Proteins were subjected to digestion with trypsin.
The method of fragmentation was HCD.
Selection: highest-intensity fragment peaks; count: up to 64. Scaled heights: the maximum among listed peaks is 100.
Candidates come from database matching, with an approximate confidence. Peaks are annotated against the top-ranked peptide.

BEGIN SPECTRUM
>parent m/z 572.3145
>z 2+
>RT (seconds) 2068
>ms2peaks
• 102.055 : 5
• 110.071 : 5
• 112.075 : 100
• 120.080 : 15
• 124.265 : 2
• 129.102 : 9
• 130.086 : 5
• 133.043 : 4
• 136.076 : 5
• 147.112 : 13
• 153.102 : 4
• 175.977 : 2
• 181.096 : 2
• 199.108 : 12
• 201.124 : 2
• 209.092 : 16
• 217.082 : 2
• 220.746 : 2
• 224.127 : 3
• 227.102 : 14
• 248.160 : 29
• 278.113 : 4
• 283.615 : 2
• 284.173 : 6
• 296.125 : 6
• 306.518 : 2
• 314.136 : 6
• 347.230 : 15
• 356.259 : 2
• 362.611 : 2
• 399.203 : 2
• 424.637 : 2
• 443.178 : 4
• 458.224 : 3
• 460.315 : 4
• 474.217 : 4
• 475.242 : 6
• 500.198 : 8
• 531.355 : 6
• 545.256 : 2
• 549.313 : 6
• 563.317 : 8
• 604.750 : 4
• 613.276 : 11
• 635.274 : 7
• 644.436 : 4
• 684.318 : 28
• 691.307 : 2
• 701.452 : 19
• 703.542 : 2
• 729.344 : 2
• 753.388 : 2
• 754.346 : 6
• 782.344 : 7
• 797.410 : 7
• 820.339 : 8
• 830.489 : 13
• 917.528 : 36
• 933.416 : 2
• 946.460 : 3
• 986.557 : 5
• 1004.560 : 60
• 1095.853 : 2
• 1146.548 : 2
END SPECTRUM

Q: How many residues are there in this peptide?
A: Its length is 11 residues.

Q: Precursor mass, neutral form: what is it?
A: 1142.614 Da, from (m/z − 1.00728) × 2.

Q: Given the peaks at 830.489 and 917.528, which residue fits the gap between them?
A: Here the gap is 87.039, a match for serine (S) with its residue mass of 87.032.

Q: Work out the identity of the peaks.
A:
112.08  a(1)
1004.56  y(10)
917.53  y(9)
248.16  y(2)
684.32  b(7)
701.45  y(7)
209.09  b(2)-H2O
347.23  y(3)
227.10  b(2)
147.11  y(1)
830.49  y(8)
199.11  a(2)
613.28  b(6)
129.10  y(1)-H2O
500.20  b(5)
563.32  precursor-H2O²⁺
797.41  b(8)
296.13  b(3)-H2O
531.36  y(5)
314.14  b(3)
986.56  y(10)-H2O
130.09  y(1)-NH3
102.06  immonium E
460.32  y(4)
644.44  y(6)
443.18  b(4)
201.12  internal VT
217.08  internal SE

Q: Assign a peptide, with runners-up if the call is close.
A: [Acetyl]-PSSEGLAIVTK
Match confidence: 99%